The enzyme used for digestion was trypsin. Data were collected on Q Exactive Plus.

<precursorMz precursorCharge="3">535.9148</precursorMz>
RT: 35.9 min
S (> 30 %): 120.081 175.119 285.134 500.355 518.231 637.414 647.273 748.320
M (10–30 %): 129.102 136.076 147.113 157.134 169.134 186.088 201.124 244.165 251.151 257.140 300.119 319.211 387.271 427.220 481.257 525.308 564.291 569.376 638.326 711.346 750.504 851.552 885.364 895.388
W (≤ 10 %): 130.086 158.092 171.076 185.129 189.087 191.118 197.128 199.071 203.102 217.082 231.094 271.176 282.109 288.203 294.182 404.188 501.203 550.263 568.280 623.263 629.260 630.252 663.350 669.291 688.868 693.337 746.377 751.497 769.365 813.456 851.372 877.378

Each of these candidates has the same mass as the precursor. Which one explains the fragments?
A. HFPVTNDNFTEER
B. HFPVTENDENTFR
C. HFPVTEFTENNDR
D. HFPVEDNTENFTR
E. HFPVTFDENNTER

Option C.

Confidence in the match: 0.99
Fragment ions:
* 175.12 = y1
* 404.19 = y3
* 518.23 = y4
* 647.27 = y5
* 748.32 = y6
* 895.39 = y7
* 285.13 = b2
* 481.26 = b4
* 711.35 = b6
* 158.09 = y1-NH3
* 501.20 = y4-NH3
* 629.26 = y5-H2O
* 630.25 = y5-NH3
* 877.38 = y7-H2O
* 564.29 = b5-H2O
* 693.34 = b6-H2O
* 257.14 = a2
* 169.13 = internal PV-CO
* 197.13 = internal PV
* 201.12 = internal VT
* 427.22 = internal PVTE
* 120.08 = immonium F